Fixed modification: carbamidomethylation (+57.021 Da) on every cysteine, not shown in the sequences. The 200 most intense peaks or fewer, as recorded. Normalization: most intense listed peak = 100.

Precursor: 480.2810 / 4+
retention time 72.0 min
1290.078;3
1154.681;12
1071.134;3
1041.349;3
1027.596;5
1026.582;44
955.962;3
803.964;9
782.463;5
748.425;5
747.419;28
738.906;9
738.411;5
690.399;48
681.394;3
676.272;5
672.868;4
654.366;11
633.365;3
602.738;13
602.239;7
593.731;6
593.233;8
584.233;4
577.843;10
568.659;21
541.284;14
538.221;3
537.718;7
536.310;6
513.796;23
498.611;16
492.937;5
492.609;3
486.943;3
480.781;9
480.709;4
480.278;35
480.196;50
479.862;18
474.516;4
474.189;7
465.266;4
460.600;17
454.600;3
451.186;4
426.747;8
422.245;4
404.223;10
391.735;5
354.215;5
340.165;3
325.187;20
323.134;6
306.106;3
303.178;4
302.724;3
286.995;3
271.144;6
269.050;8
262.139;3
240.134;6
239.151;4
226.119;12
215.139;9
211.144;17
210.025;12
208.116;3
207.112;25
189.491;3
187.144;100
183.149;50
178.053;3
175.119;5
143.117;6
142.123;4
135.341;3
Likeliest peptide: TIPINPQKPFKLHTAGR, confident
PTMs: none
Chemical formula: C88H144N26O22
Monoisotopic mass: 1917.0949 Da
Mass error: +0.0 ppm
Explained intensity: 67%
Bond coverage: 13 of 16
Measured neutral mass: 1917.095 Da
Annotation: y1 at 175.119 | int. IP-CO at 183.149 | a2 at 187.144 | int. IP at 211.144 | b2 at 215.139 | int. PQ at 226.119 | y5-H2O^2+ at 262.139 | y5^2+ at 271.144 | y3 at 303.178 | int. PIN at 325.187 | int. PQK at 354.215 | y7^2+ at 391.735 | y4 at 404.223 | y15^4+ at 426.747 | y12^3+ at 460.600 | y8^2+ at 465.266 | prec^4+ at 480.278 | y13^3+ at 498.611 | y9^2+ at 513.796 | y14^3+ at 536.310 | y5 at 541.284 | y15^3+ at 568.659 | y10^2+ at 577.843 | y11-NH3^2+ at 633.365 | y6 at 654.366 | y12-H2O^2+ at 681.394 | y12^2+ at 690.399 | y13-H2O^2+ at 738.411 | y13-NH3^2+ at 738.906 | y13^2+ at 747.419 | y7 at 782.463 | y14^2+ at 803.964 | y9 at 1026.582 | y10 at 1154.681

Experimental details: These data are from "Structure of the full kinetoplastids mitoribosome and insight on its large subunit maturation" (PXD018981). The study covers Leishmania tarentolae and Trypanosoma cruzi cruzi. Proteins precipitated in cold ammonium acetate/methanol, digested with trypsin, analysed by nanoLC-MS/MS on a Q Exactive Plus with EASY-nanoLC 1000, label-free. Peptides were generated by digestion with trypsin.